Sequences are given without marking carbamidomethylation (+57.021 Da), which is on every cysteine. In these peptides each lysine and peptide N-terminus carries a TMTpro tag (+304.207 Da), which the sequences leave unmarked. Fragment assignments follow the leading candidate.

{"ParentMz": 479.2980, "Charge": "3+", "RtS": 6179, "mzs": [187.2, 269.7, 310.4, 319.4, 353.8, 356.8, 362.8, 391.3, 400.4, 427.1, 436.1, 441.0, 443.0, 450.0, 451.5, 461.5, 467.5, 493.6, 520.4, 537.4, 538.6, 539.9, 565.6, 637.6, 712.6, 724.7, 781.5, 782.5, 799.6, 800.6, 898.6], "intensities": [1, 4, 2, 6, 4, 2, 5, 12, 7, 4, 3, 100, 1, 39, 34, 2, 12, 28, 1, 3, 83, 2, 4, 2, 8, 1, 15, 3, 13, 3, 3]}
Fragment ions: 451.5 y1 +K, 538.6 y2 +S, 269.7 y2²⁺, 637.6 y3 +V, 319.4 y3²⁺, 724.7 y4 +S, 362.8 y4²⁺, 565.6 b2 +FL, 712.6 b3 +F, 799.6 b4 +S, 400.4 b4²⁺, 898.6 b5 +V, 450.0 b5²⁺, 493.6 b6²⁺ +S, 353.8 y4-H2O²⁺, 781.5 b4-H2O, 391.3 b4-H2O²⁺, 441.0 b5-H2O²⁺, 782.5 b4-H2O isotope, 800.6 b4 isotope
Proposed peptide: FLFSVSK
Confidence: firm, 99%
Monoisotopic mass: 1434.8732 Da
Mass error: -0.7 ppm
Share of listed intensity explained: 92%
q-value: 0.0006
Taxon: Mus musculus
Order not fixed by the main ion series: F1-L2

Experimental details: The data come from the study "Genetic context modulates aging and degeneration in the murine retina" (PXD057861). The biological source of the sample is Mus musculus. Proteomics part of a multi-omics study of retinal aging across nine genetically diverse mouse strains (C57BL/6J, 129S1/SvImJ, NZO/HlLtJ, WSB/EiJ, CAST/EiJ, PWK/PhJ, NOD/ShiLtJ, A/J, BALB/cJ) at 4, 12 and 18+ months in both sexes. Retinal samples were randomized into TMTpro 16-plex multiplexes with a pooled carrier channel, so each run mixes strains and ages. Digestion: trypsin. Fragmentation by CID; spectra measured on Orbitrap Eclipse. MS2 resolution: low (0.5 m/z tolerance).